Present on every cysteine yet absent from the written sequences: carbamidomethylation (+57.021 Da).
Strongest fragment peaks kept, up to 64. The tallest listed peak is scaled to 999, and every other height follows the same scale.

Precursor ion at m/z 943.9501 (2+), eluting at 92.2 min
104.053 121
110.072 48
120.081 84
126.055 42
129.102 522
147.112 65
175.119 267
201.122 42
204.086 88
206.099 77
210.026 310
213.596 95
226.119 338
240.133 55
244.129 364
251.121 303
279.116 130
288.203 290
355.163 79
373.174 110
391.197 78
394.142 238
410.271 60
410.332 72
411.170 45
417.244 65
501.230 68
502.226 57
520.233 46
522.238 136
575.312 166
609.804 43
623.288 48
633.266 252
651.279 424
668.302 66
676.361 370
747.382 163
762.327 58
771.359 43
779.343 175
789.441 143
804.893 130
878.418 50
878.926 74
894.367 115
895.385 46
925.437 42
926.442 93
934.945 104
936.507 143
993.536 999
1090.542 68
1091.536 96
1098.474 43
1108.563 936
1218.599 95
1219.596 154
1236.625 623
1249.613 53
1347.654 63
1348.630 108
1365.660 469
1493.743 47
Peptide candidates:
1. MFDKEQN[Deamidated]GFITSAELR, 99%
PTMs: deamidation on N7 | Elemental formula: C82H127N21O28S | Monoisotopic mass: 1885.8880 Da | Mass error: -1.3 ppm | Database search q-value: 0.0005 | Source protein: EF-hand domain-containing protein (DPMN_078217, A0A9D4BQB1) | Neutral mass: 1885.886 Da | Stretches of unproven order: S12-A13
Fragment matches:
* 175.119 = y1
* 288.203 = y2
* 417.244 = y3
* 575.312 = y5
* 676.361 = y6
* 789.441 = y7
* 936.507 = y8
* 993.536 = y9
* 1108.563 = y10
* 1236.625 = y11
* 1365.660 = y12
* 1493.743 = y13
* 747.382 = y13²⁺
* 804.893 = y14²⁺
* 878.418 = y15²⁺
* 279.116 = b2
* 394.142 = b3
* 522.238 = b4
* 651.279 = b5
* 779.343 = b6
* 894.367 = b7
* 1090.542 = y10-H2O
* 1091.536 = y10-NH3
* 1218.599 = y11-H2O
* 1219.596 = y11-NH3
* 609.804 = y11-H2O²⁺
* 1347.654 = y12-H2O
* 1348.630 = y12-NH3
* 633.266 = b5-H2O
* 251.121 = a2
* 623.288 = a5
* 934.945 = precursor-H2O²⁺
* 244.129 = internal DK
* 355.163 = internal DKE-H2O
* 373.174 = internal DKE
* 391.197 = internal FDK
* 501.230 = internal DKEQ
* 104.053 = imm(M)
* 120.081 = imm(F)
* 878.926 = y15²⁺ iso1

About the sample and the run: Sample species: Dreissena rostriformis bugensis. Experimental condition: material: digestive gland. The proteins underwent trypsin digestion. Instrument used: Q Exactive HF-X.